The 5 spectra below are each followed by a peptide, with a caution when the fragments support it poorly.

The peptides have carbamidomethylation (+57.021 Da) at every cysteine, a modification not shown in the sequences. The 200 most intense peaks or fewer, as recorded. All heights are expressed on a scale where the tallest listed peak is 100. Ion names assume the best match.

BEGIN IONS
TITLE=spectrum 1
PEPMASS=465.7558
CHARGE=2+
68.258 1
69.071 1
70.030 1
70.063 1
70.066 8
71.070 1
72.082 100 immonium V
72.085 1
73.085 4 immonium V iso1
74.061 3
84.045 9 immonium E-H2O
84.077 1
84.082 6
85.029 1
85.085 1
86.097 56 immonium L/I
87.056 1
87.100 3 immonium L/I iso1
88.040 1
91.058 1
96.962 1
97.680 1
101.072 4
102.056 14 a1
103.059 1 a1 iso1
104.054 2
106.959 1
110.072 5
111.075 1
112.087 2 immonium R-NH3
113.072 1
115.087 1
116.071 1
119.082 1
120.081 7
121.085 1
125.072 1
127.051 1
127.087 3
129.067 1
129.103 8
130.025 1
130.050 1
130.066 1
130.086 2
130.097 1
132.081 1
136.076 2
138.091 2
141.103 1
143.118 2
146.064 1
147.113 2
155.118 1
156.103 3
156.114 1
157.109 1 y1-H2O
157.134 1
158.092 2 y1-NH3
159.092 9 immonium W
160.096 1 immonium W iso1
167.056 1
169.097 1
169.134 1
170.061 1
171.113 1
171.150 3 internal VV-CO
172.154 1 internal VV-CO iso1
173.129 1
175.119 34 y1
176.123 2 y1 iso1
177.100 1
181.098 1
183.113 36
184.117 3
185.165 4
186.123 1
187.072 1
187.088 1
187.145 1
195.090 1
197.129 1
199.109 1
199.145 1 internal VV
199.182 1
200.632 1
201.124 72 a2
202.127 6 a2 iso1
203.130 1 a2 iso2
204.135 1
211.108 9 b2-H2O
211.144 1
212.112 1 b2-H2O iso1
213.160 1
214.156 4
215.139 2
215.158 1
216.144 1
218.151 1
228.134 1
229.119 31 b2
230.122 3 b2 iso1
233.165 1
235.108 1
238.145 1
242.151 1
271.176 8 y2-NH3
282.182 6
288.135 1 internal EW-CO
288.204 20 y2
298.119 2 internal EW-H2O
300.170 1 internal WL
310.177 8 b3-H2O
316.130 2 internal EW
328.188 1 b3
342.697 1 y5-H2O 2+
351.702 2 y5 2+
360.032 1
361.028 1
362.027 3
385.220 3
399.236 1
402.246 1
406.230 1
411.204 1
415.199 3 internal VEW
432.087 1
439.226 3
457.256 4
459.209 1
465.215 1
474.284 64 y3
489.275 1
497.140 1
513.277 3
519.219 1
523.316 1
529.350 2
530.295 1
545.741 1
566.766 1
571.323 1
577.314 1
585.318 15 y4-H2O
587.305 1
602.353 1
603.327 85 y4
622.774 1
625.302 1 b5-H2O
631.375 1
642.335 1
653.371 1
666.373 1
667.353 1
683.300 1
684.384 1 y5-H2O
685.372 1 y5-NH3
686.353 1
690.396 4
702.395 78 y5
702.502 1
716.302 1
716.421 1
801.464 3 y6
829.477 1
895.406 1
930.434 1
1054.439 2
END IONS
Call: EVVEWLR
Reliability: high
Formula: C43H67N11O12
Precursor mass error: -0.0 ppm
Bond coverage: 6 of 6

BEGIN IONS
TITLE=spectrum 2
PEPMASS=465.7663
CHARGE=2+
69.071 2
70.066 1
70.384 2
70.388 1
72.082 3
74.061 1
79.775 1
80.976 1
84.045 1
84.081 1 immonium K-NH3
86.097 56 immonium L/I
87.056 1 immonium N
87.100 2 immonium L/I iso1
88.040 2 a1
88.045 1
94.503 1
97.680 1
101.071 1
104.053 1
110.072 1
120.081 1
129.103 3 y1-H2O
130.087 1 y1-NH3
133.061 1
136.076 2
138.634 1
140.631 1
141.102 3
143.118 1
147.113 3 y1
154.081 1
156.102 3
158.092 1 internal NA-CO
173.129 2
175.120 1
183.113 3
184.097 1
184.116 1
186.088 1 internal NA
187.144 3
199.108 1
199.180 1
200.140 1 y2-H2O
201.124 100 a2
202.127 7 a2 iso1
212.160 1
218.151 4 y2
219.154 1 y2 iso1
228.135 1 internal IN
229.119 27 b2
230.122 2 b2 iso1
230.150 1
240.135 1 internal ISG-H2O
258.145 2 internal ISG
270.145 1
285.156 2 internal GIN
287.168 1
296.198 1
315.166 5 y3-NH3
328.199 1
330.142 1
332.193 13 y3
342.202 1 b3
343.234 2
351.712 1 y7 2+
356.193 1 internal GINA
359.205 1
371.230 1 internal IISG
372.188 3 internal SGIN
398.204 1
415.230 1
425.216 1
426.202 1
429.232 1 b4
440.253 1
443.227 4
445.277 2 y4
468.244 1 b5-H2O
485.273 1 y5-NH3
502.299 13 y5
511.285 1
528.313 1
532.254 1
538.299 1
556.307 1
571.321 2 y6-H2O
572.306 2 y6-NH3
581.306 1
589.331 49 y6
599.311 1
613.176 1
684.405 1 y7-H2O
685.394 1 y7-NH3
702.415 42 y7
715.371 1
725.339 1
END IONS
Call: DIISGINAK
Reliability: very high
Formula: C40H71N11O14
Precursor mass error: -0.2 ppm
Bond coverage: 7 of 8

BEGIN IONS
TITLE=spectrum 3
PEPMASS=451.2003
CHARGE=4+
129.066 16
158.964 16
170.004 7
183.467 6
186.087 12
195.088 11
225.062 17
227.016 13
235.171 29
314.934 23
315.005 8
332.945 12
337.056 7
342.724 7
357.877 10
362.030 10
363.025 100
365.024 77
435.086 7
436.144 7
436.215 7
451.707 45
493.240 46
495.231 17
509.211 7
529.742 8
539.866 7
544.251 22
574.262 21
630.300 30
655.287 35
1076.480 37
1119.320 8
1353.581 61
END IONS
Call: TGYFM[Oxidation]ENGYDDFKAK
Reliability: low

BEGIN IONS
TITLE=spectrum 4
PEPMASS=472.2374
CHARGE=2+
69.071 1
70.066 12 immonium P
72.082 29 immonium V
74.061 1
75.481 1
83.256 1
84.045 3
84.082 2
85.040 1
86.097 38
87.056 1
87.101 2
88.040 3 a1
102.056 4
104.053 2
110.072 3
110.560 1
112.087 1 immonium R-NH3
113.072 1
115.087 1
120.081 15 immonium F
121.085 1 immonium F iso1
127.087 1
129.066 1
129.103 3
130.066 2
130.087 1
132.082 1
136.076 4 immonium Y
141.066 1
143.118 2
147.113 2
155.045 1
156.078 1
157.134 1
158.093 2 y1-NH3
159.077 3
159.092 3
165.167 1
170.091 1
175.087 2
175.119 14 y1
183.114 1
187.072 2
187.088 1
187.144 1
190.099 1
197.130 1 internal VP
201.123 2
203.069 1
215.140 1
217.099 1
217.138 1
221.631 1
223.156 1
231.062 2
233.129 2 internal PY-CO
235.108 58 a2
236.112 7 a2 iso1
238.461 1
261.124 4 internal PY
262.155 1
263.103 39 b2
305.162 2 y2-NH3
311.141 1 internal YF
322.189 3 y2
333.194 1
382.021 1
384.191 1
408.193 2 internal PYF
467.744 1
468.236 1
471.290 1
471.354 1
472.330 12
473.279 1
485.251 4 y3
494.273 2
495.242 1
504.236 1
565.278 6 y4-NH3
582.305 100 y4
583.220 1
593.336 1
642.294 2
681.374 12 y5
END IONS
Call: DFVPYFR
Reliability: high
Formula: C47H62N10O11
Precursor mass error: +0.3 ppm
Bond coverage: 5 of 6

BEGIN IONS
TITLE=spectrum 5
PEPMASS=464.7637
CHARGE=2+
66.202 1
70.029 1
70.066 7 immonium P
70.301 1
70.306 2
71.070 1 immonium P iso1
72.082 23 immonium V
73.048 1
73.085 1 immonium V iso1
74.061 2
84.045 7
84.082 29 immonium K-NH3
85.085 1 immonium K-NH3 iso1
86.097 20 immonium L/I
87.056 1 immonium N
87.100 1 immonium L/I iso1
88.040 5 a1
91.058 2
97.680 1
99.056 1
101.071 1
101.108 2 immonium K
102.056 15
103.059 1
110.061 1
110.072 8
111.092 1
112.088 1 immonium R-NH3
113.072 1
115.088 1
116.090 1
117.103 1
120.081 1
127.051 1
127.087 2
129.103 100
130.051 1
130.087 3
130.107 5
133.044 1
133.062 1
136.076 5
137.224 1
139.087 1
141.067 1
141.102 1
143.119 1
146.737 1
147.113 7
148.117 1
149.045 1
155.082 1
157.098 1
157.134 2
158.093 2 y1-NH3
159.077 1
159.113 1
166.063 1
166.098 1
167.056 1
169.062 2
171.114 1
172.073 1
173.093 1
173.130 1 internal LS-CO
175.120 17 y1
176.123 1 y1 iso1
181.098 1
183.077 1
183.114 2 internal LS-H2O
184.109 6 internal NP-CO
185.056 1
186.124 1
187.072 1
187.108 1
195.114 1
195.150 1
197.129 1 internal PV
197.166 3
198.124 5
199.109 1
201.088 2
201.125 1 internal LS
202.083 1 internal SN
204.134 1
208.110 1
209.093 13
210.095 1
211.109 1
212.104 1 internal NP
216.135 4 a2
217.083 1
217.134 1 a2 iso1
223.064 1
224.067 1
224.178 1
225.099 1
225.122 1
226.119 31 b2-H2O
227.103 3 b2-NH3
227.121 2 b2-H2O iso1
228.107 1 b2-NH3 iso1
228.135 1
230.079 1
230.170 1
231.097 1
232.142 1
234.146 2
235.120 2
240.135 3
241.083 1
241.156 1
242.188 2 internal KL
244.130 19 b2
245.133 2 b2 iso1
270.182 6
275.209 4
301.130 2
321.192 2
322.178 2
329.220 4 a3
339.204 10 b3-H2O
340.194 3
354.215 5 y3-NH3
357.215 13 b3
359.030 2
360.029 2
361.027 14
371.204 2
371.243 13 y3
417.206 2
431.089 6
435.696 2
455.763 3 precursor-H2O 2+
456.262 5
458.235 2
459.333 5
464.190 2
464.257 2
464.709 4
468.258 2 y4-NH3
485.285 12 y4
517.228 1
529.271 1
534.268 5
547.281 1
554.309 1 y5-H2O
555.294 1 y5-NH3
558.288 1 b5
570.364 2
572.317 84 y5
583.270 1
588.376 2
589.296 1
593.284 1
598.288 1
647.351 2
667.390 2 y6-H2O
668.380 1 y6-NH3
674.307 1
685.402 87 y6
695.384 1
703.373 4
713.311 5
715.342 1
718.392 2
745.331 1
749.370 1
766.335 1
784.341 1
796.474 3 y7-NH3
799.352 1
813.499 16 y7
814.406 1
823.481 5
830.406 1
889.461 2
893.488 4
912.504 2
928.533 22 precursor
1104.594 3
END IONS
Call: DKLSNPVR
Reliability: high
Formula: C39H69N13O13
Precursor mass error: -1.0 ppm
Bond coverage: 6 of 7
Protein's organism: Enterobacter cloacae

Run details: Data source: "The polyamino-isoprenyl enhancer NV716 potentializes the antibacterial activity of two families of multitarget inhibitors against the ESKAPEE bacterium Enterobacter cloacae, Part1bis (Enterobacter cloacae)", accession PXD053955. Taxonomy: Enterobacter cloacae. The digest was prepared with trypsin. The spectra were recorded on Q Exactive Plus. Multiply charged fragments may be listed at their singly charged m/z, since the data were charge-deconvoluted.